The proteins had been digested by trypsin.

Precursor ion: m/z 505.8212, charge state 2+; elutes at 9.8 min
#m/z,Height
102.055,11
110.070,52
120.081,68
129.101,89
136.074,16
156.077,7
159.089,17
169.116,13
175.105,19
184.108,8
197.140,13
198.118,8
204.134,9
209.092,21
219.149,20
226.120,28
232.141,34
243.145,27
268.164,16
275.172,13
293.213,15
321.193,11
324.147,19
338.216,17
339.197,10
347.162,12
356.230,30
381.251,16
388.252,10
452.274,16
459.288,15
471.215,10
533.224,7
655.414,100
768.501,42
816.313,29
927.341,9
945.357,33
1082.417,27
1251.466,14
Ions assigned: 204.13 y2 +GK, 275.17 y3 +A, 388.25 y4 +L, 459.29 y5 +A, 655.41 y7 +PV, 768.50 y8 +L, 243.15 b2 +NK, 356.23 b3 +L, 129.10 y1-H2O, 226.12 b2-NH3, 338.22 b3-H2O, 268.16 b5-NH3++, 381.25 internal-LPVA
Ranking: {"NKLPVALAGK": 0.99}
Share of listed intensity explained: 44%
Observed mass: 1009.628 Da
Residues whose order the peaks leave open: N1-K2, P4-V5, G9-K10